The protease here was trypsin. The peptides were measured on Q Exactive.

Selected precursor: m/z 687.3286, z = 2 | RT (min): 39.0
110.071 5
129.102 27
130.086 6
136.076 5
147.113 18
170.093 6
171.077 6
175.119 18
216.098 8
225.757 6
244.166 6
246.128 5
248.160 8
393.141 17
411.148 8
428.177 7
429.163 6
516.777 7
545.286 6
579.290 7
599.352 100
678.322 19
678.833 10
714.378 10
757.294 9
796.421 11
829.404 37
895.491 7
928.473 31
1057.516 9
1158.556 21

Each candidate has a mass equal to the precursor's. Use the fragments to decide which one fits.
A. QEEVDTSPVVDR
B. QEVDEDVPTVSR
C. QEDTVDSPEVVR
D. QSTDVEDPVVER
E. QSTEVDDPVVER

The answer is E. Matched b and y fragment ions: 1 for A, 1 for B, 2 for C, 6 for D and 8 for E.

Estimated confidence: 0.99
Annotation: y(1) 175.119, b(2) 216.098, b(4)-H2O 428.177, b(4)-NH3 429.163, y(5) 599.352, precursor-H2O^2+ 678.322, y(6) 714.378, b(7)-H2O 757.294, y(7) 829.404, y(8) 928.473, y(9) 1057.516, y(10) 1158.556